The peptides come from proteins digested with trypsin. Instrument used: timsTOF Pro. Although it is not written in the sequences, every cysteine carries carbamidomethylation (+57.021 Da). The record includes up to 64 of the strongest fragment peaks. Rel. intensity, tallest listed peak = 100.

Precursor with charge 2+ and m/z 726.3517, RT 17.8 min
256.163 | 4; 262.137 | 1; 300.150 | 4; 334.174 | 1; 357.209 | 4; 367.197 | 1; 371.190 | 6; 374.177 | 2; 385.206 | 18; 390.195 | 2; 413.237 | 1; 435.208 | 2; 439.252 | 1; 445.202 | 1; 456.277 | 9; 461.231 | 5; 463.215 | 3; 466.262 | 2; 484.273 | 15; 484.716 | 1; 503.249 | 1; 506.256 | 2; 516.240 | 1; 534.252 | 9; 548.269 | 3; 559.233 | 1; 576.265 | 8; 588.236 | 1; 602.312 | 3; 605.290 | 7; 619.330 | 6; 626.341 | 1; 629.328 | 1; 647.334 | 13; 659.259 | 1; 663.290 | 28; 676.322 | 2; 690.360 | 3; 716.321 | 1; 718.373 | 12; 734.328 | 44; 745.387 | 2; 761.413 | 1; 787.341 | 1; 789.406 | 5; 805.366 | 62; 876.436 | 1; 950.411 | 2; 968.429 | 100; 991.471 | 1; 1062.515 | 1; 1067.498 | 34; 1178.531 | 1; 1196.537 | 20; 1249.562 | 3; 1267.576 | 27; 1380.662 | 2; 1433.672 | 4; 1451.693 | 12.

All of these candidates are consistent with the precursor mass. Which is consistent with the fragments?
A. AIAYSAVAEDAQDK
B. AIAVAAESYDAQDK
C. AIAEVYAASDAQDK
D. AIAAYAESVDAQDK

Answer: C

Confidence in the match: confident
Fragment annotation: {"256.163": "b3", "262.137": "y2", "334.174": "int VYA", "357.209": "a4", "367.197": "b4-H2O", "385.206": "b4", "390.195": "y3", "413.237": "int IAEV", "456.277": "a5", "461.231": "y4", "463.215": "int AEVY", "466.262": "b5-H2O", "484.273": "b5", "484.716": "y9(2+)", "534.252": "y10(2+)", "559.233": "y5-NH3", "576.265": "y5", "629.328": "b6-H2O", "647.334": "b6", "663.290": "y6", "716.321": "y7-H2O", "718.373": "b7", "734.328": "y7", "761.413": "a8", "787.341": "y8-H2O", "789.406": "b8", "805.366": "y8", "876.436": "b9", "950.411": "y9-H2O", "968.429": "y9", "991.471": "b10", "1062.515": "b11", "1067.498": "y10", "1178.531": "y11-H2O", "1196.537": "y11", "1249.562": "y12-H2O", "1267.576": "y12", "1380.662": "y13", "1451.693": "p"}